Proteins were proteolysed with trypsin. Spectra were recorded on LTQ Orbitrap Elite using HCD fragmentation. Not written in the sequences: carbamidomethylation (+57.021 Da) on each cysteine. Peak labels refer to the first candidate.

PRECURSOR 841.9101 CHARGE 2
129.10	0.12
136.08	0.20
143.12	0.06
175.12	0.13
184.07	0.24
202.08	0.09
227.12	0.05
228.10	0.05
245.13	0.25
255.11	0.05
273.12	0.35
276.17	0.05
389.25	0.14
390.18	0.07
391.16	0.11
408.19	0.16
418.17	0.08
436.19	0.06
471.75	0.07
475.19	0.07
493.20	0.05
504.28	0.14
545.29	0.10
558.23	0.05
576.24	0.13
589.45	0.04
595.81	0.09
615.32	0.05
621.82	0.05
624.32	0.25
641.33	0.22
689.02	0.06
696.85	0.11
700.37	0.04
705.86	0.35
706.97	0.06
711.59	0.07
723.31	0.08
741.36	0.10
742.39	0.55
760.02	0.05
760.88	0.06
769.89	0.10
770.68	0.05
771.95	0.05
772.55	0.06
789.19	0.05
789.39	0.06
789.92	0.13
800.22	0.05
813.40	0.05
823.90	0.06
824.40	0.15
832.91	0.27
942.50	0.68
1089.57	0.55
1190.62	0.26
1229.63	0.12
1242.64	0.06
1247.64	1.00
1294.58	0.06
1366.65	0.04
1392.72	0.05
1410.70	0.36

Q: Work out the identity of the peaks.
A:
175.12,y1 +R
276.17,y2 +T
389.25,y3 +I
504.28,y4 +D
641.33,y5 +H
742.39,y6 +T
942.50,y8 +TV
471.75,y8^2+
1089.57,y9 +F
545.29,y9^2+
1190.62,y10 +T
595.81,y10^2+
1247.64,y11 +G
624.32,y11^2+
1410.70,y12 +Y
705.86,y12^2+
769.89,y14^2+ +GA
813.40,y15^2+ +S
202.08,b3 +GSG
273.12,b4 +A
436.19,b5 +Y
493.20,b6 +G
1294.58,b13
1229.63,y11-H2O
615.32,y11-H2O^2+
696.85,y12-H2O^2+
760.88,y14-H2O^2+
184.07,b3-H2O
255.11,b4-H2O
418.17,b5-H2O
475.19,b6-H2O
576.24,b7-H2O
723.31,b8-H2O
245.13,a4
408.19,a5
832.91,precursor-H2O^2+
136.08,imm(Y)

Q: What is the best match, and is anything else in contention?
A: GSGAYGTFTVTHDITR (prob. 99%)

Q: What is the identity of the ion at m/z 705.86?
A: The peak at m/z 705.86 belongs to y12^2+, i.e. the last 12 residues (YGTFTVTHDITR), charge 2+.